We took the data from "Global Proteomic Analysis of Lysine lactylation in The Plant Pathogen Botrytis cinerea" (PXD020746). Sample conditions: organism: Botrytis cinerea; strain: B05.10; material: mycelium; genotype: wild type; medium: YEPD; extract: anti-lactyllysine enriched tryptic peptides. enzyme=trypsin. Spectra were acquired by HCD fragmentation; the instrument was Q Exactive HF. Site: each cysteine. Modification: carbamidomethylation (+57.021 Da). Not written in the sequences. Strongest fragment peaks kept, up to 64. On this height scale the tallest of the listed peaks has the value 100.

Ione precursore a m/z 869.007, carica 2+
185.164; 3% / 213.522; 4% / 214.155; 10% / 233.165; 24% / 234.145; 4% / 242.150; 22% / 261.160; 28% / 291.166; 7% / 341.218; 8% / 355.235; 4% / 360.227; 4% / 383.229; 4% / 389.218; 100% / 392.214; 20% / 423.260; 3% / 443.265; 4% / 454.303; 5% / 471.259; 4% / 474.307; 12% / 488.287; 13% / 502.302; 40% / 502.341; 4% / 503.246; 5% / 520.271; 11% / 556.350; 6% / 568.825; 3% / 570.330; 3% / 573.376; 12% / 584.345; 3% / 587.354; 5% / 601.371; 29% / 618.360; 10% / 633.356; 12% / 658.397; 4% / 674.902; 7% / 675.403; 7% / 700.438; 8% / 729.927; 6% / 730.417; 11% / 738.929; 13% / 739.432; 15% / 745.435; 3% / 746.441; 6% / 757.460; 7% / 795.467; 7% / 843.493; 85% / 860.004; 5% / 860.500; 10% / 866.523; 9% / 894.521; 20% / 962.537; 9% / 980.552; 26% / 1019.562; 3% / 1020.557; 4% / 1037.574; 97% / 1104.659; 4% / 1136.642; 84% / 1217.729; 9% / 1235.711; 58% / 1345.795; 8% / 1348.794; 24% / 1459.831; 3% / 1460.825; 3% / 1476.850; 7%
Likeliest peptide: FLQIVVGHPLLQTGSK
Match probability: 0.99
Residues the ladder does not order: S15-K16
Assignments:
  234.145 y2
  291.166 y3
  392.214 y4
  520.271 y5
  633.356 y6
  746.441 y7
  843.493 y8
  980.552 y9
  1037.574 y10
  1136.642 y11
  568.825 y11++
  1235.711 y12
  618.360 y12++
  1348.794 y13
  674.902 y13++
  1476.850 y14
  738.929 y14++
  795.467 y15++
  261.160 b2
  389.218 b3
  502.302 b4
  601.371 b5
  700.438 b6
  757.460 b7
  894.521 b8
  1104.659 b10
  1217.729 b11
  1345.795 b12
  503.246 y5-NH3
  962.537 y9-H2O
  1019.562 y10-H2O
  1459.831 y14-NH3
  729.927 y14-H2O++
  730.417 y14-NH3++
  584.345 b5-NH3
  233.165 a2
  474.307 a4
  573.376 a5
  866.523 a8
  860.004 precursor-H2O++
  860.500 precursor-NH3++
  214.155 int. LQ-CO
  242.150 int. LQ
  341.218 int. QIV
  355.235 int. LQI
  454.303 int. LQIV
  675.403 y13++ iso1
  739.432 y14++ iso1
  1460.825 y14-NH3 iso1